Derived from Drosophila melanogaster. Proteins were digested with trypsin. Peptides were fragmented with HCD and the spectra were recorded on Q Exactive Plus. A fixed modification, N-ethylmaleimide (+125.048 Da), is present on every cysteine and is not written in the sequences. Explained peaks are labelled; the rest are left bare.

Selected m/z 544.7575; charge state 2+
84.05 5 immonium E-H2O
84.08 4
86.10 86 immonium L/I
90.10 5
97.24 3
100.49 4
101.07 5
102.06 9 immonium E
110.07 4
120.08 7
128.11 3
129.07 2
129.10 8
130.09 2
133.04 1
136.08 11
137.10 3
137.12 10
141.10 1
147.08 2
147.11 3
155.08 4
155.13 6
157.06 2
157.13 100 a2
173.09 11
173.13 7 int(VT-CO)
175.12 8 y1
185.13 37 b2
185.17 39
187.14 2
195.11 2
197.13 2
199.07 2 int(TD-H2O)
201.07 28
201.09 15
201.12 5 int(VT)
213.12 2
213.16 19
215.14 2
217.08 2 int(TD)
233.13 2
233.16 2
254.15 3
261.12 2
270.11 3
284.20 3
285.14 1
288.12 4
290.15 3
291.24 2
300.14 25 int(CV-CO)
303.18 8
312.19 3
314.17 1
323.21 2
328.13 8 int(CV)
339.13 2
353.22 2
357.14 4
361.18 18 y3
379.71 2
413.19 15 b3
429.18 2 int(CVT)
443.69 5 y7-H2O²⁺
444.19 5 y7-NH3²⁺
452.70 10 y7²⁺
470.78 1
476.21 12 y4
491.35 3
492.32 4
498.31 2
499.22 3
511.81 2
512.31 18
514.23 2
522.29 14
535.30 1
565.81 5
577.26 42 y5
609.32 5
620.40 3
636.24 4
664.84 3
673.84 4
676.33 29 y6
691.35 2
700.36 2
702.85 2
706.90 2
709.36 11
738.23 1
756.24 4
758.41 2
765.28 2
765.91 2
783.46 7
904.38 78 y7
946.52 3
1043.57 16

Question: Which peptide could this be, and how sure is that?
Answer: AICVTDGER (99%)

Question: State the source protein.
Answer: Malic enzyme (Men-b, E1JIZ4), residues 185 to 193.

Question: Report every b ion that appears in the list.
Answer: b2 and b3.

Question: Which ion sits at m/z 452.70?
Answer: The peak at m/z 452.70 is y7²⁺: the last 7 residues (CVTDGER), charge 2+.